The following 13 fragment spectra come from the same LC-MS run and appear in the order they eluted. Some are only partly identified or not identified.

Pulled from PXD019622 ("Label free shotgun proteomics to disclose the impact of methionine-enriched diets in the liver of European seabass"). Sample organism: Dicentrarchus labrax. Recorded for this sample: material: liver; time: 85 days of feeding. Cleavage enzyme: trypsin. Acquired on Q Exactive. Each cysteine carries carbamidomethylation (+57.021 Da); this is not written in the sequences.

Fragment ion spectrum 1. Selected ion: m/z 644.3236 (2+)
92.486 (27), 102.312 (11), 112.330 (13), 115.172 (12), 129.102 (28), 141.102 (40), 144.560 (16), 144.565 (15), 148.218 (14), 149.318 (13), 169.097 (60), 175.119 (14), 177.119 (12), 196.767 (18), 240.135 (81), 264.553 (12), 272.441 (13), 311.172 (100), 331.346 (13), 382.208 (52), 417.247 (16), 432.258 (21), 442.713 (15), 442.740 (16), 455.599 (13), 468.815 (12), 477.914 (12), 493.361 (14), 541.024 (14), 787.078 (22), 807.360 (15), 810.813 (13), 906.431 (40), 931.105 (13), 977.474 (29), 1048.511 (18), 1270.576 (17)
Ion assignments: no ion series assigned
Ranking: unknown
Precursor neutral mass: 1286.633 Da

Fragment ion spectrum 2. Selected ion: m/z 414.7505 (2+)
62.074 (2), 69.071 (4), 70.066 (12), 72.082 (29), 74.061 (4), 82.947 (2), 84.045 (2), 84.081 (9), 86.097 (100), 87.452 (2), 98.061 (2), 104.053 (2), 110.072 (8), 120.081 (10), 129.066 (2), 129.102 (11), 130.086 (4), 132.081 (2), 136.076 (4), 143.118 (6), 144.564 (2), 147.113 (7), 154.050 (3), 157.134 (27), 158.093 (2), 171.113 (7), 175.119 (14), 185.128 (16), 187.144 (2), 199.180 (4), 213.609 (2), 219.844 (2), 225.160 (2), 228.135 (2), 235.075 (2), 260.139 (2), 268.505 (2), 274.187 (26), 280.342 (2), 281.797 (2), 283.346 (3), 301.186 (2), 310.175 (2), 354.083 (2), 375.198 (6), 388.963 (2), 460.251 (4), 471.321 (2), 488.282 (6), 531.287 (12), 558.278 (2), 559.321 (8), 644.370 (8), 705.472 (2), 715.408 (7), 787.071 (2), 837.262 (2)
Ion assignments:
V immonium: 72.082
E-H2O immonium: 84.045
L/I immonium: 86.097
a2: 143.118
internal AI-CO: 157.134
y1-NH3: 158.093
b2: 171.113
y1: 175.119
internal AI: 185.128
internal GVA: 228.135
y3: 375.198
y4: 488.282
y5: 559.321
y7: 715.408
Ranking: {"IGVAIAER": "85%"}
Chemical formula: C36H65N11O11; Precursor neutral mass: 827.486 Da

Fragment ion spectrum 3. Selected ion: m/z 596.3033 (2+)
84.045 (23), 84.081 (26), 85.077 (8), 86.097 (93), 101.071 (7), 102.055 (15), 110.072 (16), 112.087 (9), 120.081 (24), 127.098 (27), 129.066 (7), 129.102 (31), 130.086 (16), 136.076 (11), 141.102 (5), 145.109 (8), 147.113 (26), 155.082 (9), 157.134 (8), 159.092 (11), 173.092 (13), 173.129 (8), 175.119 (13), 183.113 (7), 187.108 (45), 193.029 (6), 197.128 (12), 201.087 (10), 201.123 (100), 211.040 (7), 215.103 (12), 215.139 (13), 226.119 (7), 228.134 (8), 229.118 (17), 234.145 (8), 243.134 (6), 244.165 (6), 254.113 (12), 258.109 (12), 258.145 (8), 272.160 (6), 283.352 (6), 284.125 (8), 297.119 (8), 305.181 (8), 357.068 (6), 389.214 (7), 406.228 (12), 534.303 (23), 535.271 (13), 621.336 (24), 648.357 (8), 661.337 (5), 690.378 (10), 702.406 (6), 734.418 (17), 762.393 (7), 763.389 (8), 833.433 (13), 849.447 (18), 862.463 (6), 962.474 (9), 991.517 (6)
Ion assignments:
E-H2O immonium: 84.045
L/I immonium: 86.097
a1: 102.055
R-NH3 immonium: 112.087
Y immonium: 136.076
a2: 173.092
y1: 175.119
b2: 201.087
b3-H2O: 254.113
internal AAD: 258.109
y4: 534.303
y5: 621.336
y6: 734.418
y7: 849.447
y9: 991.517
Ranking: {"EAAADLSPYVR": "95%"}
Chemical formula: C52H82N14O18; Taxon: Dicentrarchus labrax; Precursor neutral mass: 1190.592 Da

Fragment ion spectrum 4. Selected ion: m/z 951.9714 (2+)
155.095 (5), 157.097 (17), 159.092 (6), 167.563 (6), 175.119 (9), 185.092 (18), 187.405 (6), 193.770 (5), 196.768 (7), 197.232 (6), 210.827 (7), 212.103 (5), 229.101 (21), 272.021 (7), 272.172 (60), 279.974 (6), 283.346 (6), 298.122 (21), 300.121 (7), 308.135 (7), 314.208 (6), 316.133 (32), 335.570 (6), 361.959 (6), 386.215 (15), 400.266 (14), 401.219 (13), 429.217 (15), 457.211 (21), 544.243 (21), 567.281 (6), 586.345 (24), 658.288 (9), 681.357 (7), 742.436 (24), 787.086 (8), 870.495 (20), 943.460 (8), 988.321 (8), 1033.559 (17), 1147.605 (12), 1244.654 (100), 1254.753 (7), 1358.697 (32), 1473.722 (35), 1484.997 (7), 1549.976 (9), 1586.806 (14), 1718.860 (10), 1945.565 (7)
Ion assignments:
a2: 157.097
W immonium: 159.092
y1: 175.119
b2: 185.092
internal NP: 212.103
internal PM: 229.101
y2: 272.172
b3-H2O: 298.122
b3: 316.133
y3: 400.266
a4: 401.219
b4: 429.217
internal PMID: 457.211
b5: 544.243
y4: 586.345
b6: 658.288
y6: 742.436
y7: 870.495
y8: 1033.559
y9: 1147.605
y10: 1244.654
y11: 1358.697
y12: 1473.722
y13: 1586.806
Ranking: {"SPMIDNPNYQGVWKPR as its M+1 isotope": "90%"}
Chemical formula: C85H128N24O24S; Precursor neutral mass: 1901.928 Da (M+1 peak)

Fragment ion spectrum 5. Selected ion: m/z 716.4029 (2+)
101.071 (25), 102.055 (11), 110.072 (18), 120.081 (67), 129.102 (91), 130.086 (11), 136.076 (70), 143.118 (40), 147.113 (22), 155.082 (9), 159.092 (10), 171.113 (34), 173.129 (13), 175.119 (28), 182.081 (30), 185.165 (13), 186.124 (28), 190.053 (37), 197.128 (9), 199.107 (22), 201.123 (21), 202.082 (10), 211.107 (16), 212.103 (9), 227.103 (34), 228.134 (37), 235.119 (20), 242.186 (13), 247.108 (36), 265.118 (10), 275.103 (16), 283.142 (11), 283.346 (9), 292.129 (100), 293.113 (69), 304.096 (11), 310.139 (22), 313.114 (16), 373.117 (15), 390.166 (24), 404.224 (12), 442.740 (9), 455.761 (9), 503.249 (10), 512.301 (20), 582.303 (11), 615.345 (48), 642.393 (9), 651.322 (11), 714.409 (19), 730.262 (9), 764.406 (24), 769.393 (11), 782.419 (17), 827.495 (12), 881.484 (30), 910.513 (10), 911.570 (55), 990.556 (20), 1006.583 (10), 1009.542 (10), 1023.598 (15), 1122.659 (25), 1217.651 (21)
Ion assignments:
Q immonium: 101.071
H immonium: 110.072
F immonium: 120.081
Y immonium: 136.076
y1: 182.081
b2: 242.186
y2-H2O: 292.129
y2-NH3: 293.113
y2: 310.139
b8++: 455.761
b9++: 512.301
internal PHSLF: 582.303
b8: 910.513
b9: 1023.598
b10: 1122.659
Ranking: {"LKPHSLFSLVQY": "90%"}
Chemical formula: C69H106N16O17; Taxon: Dicentrarchus labrax; Precursor neutral mass: 1430.791 Da

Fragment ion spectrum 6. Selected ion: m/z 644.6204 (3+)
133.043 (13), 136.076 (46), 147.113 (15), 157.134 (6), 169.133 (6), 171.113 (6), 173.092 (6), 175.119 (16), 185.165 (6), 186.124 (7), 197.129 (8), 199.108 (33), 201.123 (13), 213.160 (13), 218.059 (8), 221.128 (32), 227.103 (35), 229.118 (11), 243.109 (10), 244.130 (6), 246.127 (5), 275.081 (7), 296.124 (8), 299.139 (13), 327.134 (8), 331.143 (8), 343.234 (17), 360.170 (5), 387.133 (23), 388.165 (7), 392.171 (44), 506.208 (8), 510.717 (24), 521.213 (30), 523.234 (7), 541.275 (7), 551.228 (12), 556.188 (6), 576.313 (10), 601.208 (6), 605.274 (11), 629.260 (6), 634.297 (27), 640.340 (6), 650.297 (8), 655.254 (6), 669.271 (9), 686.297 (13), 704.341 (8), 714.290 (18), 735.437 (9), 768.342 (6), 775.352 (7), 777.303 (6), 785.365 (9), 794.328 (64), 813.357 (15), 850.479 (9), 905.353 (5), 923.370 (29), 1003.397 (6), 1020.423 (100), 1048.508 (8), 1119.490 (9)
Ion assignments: no ion series assigned
Ranking: unknown
Precursor neutral mass: 1930.839 Da

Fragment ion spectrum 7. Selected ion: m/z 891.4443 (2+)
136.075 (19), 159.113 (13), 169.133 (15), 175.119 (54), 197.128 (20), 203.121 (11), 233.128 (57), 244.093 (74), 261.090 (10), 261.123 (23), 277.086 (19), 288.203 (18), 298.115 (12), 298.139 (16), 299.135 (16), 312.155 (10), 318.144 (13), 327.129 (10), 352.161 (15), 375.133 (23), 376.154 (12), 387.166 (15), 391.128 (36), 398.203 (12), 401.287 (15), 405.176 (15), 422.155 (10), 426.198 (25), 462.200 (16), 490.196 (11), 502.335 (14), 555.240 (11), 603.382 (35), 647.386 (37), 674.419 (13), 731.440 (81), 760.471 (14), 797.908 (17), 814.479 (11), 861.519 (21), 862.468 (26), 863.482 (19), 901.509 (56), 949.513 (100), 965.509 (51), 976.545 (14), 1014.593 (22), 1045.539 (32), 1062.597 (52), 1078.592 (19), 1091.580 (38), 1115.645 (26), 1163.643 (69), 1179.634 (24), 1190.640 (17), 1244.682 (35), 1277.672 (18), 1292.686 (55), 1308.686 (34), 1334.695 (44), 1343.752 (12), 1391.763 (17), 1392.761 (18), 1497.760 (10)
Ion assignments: no ion series assigned
Ranking: unidentified
Precursor neutral mass: 1780.874 Da

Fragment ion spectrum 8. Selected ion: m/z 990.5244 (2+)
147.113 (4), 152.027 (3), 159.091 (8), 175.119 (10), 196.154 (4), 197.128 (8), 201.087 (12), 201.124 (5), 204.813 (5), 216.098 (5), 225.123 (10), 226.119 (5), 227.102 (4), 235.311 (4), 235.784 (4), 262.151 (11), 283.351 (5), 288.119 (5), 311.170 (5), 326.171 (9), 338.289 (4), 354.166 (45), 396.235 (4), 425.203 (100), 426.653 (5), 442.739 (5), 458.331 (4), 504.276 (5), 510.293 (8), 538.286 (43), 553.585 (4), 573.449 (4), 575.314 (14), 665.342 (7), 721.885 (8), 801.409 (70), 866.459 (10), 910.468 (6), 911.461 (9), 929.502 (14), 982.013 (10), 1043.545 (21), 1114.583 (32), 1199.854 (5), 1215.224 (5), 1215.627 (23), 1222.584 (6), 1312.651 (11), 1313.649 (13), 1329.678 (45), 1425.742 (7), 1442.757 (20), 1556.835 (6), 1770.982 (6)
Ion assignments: no ion series assigned
Ranking: unidentified
Precursor neutral mass: 1979.034 Da

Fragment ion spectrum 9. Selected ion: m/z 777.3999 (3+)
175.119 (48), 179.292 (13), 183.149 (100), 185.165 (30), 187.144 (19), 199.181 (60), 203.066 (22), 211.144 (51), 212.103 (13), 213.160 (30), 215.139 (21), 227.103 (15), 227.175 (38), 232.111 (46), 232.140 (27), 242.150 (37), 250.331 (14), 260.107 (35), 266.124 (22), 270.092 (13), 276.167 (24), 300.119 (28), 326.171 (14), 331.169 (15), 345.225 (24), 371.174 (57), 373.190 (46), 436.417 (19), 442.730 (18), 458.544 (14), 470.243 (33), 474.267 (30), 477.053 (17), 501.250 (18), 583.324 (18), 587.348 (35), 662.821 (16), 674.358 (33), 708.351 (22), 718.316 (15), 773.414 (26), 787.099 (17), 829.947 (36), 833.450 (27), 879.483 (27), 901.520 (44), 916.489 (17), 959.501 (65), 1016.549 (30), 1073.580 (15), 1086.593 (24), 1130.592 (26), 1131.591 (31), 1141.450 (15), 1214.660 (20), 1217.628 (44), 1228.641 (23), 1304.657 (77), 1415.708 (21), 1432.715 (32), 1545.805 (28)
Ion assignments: no ion series assigned
Ranking: none found
Precursor neutral mass: 2329.178 Da

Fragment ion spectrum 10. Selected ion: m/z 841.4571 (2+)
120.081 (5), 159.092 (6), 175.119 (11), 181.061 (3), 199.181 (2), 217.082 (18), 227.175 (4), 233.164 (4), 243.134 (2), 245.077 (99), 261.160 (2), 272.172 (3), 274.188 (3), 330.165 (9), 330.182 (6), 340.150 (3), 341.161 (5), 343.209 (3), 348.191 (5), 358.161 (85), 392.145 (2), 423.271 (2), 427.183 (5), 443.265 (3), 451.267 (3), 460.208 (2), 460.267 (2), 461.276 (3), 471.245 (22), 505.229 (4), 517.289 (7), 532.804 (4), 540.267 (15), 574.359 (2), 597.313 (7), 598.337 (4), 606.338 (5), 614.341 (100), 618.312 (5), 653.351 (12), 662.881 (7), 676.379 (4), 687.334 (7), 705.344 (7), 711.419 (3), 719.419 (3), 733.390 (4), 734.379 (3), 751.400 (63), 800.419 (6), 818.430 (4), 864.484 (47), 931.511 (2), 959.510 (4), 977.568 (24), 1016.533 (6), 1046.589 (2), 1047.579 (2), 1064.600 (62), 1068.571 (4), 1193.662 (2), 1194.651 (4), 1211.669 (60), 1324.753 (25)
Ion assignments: no ion series assigned
Ranking: unidentified
Precursor neutral mass: 1680.900 Da

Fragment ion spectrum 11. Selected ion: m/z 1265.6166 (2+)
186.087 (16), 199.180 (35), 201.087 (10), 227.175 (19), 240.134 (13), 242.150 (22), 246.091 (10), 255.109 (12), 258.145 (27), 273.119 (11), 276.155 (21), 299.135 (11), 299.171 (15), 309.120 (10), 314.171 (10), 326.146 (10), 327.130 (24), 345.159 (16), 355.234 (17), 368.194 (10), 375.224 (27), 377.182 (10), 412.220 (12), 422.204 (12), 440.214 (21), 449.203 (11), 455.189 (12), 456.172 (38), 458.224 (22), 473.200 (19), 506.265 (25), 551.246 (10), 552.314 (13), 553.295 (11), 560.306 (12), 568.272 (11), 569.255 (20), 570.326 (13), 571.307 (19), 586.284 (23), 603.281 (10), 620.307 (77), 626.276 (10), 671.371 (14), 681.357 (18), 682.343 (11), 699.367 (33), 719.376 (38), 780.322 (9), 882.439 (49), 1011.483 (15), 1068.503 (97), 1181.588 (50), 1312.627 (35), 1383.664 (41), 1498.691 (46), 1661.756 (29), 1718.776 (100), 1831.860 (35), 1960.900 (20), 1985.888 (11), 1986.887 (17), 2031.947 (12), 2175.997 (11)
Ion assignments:
internal QG: 186.087
a2: 199.180
internal AE: 201.087
b2: 227.175
internal LQ: 242.150
internal NM: 246.091
internal QGS-H2O: 255.109
y2-H2O: 258.145
internal QGS: 273.119
y2: 276.155
internal LQG: 299.171
internal AEL: 314.171
internal VNM: 345.159
b3: 355.234
y3: 375.224
internal YVN: 377.182
internal LGYD: 449.203
y4: 506.265
b6-H2O: 552.314
b6-NH3: 553.295
b6: 570.326
y5-NH3: 603.281
y5: 620.307
a7: 671.371
b7-H2O: 681.357
b7-NH3: 682.343
b7: 699.367
y6: 719.376
y7: 882.439
y8: 1011.483
y9: 1068.503
y10: 1181.588
y11: 1312.627
y12: 1383.664
y13: 1498.691
y14: 1661.756
y15: 1718.776
y16: 1831.860
y17: 1960.900
y18: 2031.947
y20: 2175.997
Ranking: {"ILQGSAELGYDAMLGEYVNMVEK": "99%"}
Chemical formula: C111H176N26O37S2; Taxon: Dicentrarchus labrax; Precursor neutral mass: 2529.219 Da

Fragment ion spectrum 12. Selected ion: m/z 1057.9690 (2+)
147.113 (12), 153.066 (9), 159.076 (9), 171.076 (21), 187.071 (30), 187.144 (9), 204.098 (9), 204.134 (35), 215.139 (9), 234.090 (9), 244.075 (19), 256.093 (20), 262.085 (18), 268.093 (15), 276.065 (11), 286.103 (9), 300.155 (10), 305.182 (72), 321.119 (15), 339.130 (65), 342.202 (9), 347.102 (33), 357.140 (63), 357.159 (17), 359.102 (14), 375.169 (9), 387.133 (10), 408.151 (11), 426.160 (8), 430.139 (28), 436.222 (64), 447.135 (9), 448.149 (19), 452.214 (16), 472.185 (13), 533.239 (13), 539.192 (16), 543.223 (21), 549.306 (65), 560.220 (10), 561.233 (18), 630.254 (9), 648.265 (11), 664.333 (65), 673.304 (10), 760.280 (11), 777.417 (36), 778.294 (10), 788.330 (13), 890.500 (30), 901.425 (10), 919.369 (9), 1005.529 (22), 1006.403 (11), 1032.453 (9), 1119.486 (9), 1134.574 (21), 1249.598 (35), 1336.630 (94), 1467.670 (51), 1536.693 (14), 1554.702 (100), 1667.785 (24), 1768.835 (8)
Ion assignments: no ion series assigned
Ranking: unknown
Precursor neutral mass: 2113.923 Da

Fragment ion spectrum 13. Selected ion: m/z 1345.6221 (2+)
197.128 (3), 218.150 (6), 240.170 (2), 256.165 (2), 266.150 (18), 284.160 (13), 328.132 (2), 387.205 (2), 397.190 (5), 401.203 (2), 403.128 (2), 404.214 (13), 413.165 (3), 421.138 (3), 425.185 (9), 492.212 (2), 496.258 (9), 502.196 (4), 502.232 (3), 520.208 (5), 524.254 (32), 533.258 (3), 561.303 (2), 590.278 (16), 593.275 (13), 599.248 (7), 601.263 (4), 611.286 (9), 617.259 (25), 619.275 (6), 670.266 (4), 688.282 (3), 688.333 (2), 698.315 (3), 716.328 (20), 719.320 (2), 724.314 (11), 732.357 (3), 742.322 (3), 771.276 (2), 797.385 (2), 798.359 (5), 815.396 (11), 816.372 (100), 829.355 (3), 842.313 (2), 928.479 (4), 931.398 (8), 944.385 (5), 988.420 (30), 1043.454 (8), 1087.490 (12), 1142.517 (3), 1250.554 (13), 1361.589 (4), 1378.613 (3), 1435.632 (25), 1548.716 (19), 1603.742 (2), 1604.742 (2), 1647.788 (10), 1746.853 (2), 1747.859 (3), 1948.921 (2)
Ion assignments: no ion series assigned
Ranking: no peptide assigned
Precursor neutral mass: 2689.230 Da